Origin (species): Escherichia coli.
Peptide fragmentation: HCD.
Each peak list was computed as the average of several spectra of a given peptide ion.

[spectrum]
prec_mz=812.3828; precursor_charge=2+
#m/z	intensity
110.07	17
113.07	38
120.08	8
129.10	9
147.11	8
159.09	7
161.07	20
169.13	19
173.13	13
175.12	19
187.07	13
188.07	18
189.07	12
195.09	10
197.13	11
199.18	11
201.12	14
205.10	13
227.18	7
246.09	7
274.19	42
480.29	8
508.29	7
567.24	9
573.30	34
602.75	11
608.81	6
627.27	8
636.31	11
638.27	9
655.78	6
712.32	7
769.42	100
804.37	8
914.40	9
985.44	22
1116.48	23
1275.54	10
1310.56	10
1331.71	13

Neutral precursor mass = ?
1622.751 Da. Working: subtract the proton mass 1.00728 from the m/z, then multiply by 2.

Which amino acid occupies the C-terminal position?
R (arginine).

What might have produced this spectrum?
1. SIIGHMAYDSTSWR [0.99]

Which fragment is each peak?
110.07 imm(H) | 159.09 imm(W) | 173.13 a_2 | 175.12 y_1 | 201.12 b_2 | 480.29 a_5 | 508.29 b_5 | 627.27 y_10^2 | 636.31 y_5 | 655.78 y_11^2 | 712.32 y_12^2 | 914.40 y_7 | 985.44 y_8 | 1116.48 y_9 | 1310.56 y_11

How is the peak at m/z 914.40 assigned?
What appears at m/z 914.40 is y_7, namely the last 7 residues (YDSTSWR), charge 1+.